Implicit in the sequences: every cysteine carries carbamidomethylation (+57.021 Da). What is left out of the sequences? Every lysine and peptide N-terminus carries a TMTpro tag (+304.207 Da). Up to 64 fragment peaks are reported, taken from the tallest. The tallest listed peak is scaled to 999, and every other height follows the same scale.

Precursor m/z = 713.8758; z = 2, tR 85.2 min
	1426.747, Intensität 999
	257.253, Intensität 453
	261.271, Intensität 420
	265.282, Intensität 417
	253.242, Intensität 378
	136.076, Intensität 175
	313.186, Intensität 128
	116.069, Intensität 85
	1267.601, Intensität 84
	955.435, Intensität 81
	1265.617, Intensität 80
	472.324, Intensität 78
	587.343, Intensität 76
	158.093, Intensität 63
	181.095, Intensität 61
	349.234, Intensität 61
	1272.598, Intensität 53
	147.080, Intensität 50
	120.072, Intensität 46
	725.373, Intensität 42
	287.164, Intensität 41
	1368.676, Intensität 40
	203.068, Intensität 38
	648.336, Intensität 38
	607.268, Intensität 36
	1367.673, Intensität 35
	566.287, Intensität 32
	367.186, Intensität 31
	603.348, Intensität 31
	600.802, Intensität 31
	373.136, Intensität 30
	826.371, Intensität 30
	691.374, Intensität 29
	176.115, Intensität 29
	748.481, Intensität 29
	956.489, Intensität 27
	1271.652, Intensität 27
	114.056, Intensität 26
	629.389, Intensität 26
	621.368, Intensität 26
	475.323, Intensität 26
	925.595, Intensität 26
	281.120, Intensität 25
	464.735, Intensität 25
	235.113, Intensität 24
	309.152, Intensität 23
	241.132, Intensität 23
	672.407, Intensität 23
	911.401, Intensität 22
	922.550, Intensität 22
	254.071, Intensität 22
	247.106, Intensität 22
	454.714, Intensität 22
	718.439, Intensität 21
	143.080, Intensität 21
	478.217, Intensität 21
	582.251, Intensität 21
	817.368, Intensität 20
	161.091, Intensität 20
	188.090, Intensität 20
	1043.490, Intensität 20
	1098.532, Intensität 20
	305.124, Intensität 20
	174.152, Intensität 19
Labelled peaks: {"y4": 472.324, "y5": 587.343, "b3": 725.373, "b5": 955.435, "y1-NH3": 158.093, "p": 1426.747, "immonium Y": 136.076}
Suggested sequence: EYQDDLALR (0.90)
PTMs: only the fixed ones
Bonds covered: 3 of 8
Measured neutral mass: 1425.737 Da
Stretches of unproven order: E1-Q3, L6-R9

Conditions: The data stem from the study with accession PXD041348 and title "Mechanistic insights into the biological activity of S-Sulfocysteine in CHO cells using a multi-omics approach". The biological material was derived from Cricetulus griseus. Sample details: run type: fraction series; strain: CHO-K1 GS; material: cells; extract: tryptic peptides, high pH reversed-phase fraction; fraction: fraction 1. Digestion of the proteins employed trypsin. Recorded on timsTOF Pro.